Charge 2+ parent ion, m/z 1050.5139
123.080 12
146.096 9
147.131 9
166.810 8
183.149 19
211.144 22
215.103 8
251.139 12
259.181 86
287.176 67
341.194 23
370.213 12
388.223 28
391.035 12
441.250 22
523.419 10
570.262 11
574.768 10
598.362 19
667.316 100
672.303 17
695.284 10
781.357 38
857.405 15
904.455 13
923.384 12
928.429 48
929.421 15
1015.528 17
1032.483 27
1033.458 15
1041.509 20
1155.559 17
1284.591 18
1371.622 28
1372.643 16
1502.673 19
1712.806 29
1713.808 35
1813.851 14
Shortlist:
1) (+26.02)-FLTPLMSENIFNPGGDHGK (high)
Explained intensity: 74%
Backbone bonds with an ion: 12 of 18
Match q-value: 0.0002
Precursor neutral mass: 2099.013 Da
Ions assigned:
146.096 a1
183.149 internal-PL-CO
211.144 internal-PL
259.181 a2
287.176 b2
341.194 y3
370.213 b3-H2O
388.223 b3
570.262 y6
598.362 b5
667.316 y7
672.303 internal-PLMSEN
781.357 y8
928.429 y9
1041.509 y10
1155.559 y11
1284.591 y12
1371.622 y13
1502.673 y14
1712.806 y16
1713.808 y16 isotope
1813.851 y17

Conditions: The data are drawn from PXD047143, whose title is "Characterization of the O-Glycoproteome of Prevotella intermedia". Sample organism: Prevotella intermedia ATCC 25611 = DSM 20706. The sample: strain: ATCC 25611. The protein sample was treated with trypsin for digestion. Acquisition was done on Orbitrap Fusion Lumos.